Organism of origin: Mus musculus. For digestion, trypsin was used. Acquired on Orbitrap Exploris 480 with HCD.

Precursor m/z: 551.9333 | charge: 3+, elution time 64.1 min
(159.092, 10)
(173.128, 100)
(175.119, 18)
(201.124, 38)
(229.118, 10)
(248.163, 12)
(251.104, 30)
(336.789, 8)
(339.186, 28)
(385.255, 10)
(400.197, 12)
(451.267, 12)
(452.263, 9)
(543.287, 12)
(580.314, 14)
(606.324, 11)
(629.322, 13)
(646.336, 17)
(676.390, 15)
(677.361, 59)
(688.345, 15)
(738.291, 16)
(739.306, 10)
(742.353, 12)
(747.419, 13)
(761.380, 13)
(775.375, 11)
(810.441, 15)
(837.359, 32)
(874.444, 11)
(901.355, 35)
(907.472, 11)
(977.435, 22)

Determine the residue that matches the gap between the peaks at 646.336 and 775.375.
gap=129.039; residue=glutamate (E); residue mass=129.043

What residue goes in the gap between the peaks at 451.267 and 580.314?
Here the gap is 129.047, a match for glutamate (E) with its residue mass of 129.043.

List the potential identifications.
1) FDRINESDPEYLR (very high, 99%)

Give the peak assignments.
175.119 y1
451.267 y3
580.314 y4
677.361 y5
339.186 y5 2+
646.336 b5
775.375 b6
977.435 b8

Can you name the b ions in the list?
b5, b6 and b8.

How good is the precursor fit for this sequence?
Using the theoretical m/z of 551.9338, one obtains an error of -0.8 ppm.